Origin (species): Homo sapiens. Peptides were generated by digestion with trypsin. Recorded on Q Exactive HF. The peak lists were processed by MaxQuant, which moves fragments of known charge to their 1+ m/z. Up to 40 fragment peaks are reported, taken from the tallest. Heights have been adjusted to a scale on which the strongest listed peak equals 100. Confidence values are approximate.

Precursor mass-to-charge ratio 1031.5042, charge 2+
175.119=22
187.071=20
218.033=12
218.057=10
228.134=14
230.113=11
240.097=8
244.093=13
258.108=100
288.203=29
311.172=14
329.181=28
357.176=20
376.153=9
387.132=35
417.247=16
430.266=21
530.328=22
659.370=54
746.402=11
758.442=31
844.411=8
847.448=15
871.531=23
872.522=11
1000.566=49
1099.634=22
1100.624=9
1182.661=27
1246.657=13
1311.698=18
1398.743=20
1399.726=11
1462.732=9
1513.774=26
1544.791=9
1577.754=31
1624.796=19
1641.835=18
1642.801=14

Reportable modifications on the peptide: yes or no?
Yes. On the peptide: oxidation on M9.

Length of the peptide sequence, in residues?
Length: 18 residues.

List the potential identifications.
ADAVQDSEM[Oxidation]VELVELEIR (very high)

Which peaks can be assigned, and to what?
- 258.108: b3
- 659.370: y5
- 1000.566: y8
- 758.442: y6
- 288.203: y2
- 329.181: a4
- 1513.774: y13-CH4SO
- 871.531: y7
- 530.328: y4
- 175.119: y1
- 1099.634: y9
- 1398.743: y12-CH4SO
- 187.071: b2
- 357.176: b4
- 1641.835: y14-CH4SO
- 417.247: y3
- 228.134: VQ internal
- 1246.657: y10
- 244.093: QD internal
- 230.113: a3
- 376.153: EM[Oxidation]V internal
- 1462.732: y12
- 844.411: y14-H2O^2+
- 240.097: b3-H2O

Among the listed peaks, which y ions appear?
y1, y2, y3, y4, y5, y6, y7, y8, y9, y10 and y12.

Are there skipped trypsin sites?
Count: 0.

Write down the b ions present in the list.
b2, b3 and b4.